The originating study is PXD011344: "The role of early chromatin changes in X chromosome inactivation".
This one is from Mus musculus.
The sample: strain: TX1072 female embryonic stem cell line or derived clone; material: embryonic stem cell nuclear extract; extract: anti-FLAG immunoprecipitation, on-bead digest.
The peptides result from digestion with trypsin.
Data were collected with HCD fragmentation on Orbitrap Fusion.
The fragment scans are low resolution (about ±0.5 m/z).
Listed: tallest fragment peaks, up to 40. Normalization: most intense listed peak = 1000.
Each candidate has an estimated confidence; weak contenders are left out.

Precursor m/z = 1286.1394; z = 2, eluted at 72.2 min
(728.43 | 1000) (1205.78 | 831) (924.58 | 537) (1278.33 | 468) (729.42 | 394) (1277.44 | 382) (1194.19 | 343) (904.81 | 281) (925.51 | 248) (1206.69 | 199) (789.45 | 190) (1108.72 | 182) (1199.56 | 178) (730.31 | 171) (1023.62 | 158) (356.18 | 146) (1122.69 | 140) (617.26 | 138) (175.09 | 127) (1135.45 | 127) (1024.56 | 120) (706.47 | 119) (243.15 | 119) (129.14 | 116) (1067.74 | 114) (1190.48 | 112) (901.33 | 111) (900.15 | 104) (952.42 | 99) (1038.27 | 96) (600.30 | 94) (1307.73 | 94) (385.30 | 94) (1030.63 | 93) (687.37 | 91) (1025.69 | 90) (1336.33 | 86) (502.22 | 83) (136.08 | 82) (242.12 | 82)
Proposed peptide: QNLYDLDEDDDIVVPVPPKQMK
Conf.: strong, 90%
PTMs: none
Formula: C113H179N27O39S
Theoretical neutral mass: 2570.2574 Da
Cleavages seen: 6 of 21
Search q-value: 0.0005
Source protein: Polymerase delta-interacting protein 3 (Poldip3, Q8BG81)
Protein's organism: Mus musculus
Order not shown by the fragments: Q1-N2, Y4-I12, P15-V16, P17-K22
Assignments: y1-H2O 129.14, immonium Y 136.08, b2 243.15, b3 356.18, b4-NH3 502.22, b5-NH3 617.26, y6 728.43, y6 13C 729.42, y8 924.58, y8 13C 925.51, y9 1023.62, y9 13C 1024.56, y19++ 1108.72, y10 1122.69, precursor-H2O++ 1277.44